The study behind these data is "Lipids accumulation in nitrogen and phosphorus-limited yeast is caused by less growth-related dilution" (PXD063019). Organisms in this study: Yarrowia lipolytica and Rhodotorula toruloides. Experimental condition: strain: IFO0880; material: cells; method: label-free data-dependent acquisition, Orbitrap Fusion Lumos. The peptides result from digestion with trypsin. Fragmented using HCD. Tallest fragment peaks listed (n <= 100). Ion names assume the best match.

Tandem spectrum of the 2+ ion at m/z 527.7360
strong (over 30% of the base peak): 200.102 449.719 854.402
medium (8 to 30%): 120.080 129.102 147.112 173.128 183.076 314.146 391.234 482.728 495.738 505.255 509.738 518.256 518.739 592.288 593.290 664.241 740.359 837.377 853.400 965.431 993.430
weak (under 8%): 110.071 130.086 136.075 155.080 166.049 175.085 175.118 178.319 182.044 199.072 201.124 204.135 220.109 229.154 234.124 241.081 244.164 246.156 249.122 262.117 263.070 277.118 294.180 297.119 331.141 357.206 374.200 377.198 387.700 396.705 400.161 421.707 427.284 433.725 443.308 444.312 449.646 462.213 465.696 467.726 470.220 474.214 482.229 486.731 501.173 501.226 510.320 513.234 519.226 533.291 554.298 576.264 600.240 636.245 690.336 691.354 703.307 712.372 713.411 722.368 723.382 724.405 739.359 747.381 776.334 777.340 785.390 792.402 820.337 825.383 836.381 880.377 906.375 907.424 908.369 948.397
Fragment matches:
| m/z | ion |
|---|---|
| 110.071 | imm H |
| 120.080 | imm F |
| 129.102 | y1-H2O |
| 130.086 | y1-NH3 |
| 136.075 | imm Y |
| 147.112 | y1 |
| 199.072 | b2-CH4SO |
| 263.070 | b2 |
| 294.180 | y2 |
| 374.200 | y3-NH3 |
| 387.700 | y6-H2O++ |
| 391.234 | y3 |
| 396.705 | y6++ |
| 470.220 | y7++ |
| 495.738 | parent-CH4SO++ |
| 501.173 | b4 |
| 518.739 | parent-H2O++ |
| 519.226 | parent-NH3++ |
| 554.298 | y4 |
| 600.240 | b5-CH4SO |
| 636.245 | a5 |
| 664.241 | b5 |
| 691.354 | y5 |
| 792.402 | y6 |
| 908.369 | b7 |
Best match: DM(ox)THYPFK, confident, 99%
Modifications: oxidation on M2
Molecular formula: C48H67N11O14S
Calculated monoisotopic mass: 1053.4590 Da
Bond coverage: 7 of 7
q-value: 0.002
Order not fixed by the main ion series: none